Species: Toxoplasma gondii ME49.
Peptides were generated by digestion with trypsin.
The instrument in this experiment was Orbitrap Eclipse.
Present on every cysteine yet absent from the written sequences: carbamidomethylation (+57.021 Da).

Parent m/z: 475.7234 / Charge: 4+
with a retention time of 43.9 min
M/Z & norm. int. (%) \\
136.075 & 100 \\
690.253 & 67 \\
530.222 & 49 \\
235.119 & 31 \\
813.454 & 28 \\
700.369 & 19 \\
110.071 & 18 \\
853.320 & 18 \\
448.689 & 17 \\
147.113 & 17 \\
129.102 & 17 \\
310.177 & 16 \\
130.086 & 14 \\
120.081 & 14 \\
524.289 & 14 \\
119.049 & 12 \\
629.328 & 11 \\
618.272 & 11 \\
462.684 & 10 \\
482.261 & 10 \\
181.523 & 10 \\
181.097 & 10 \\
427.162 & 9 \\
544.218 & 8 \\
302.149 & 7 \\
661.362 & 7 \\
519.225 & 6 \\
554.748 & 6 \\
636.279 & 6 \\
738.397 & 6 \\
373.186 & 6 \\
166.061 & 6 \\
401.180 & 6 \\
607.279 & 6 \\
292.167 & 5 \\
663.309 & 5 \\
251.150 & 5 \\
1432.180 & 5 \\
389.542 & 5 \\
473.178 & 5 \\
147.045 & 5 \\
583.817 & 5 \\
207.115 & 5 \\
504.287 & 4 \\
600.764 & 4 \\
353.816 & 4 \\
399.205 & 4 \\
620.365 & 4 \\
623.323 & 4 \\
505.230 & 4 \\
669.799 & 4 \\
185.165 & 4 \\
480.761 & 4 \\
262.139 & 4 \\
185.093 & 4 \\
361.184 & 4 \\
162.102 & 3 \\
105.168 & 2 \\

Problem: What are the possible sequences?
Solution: YCEERDPHLAFTAYK
P(correct): 0.98

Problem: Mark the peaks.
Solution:
immonium H 110.07
immonium F 120.08
y1-H2O 129.10
y1-NH3 130.09
immonium Y 136.08
y1 147.11
int. PH 235.12
int. HL 251.15
y2-H2O 292.17
y2 310.18
int. ERD 401.18
b6++ 427.16
y4 482.26
y9++ 524.29
int. EERD 530.22
b8++ 544.22
b9++ 600.76
y5 629.33
b10++ 636.28
y6 700.37
y7 813.45
b6 853.32

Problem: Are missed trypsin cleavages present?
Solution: Uncut after R5; total 1.

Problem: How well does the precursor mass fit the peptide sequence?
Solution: Theoretical m/z 475.7228; mass error +1.2 ppm.

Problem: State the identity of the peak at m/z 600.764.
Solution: The peak at m/z 600.764 comes from b9++, that is, the first 9 residues (YCEERDPHL), charge 2+.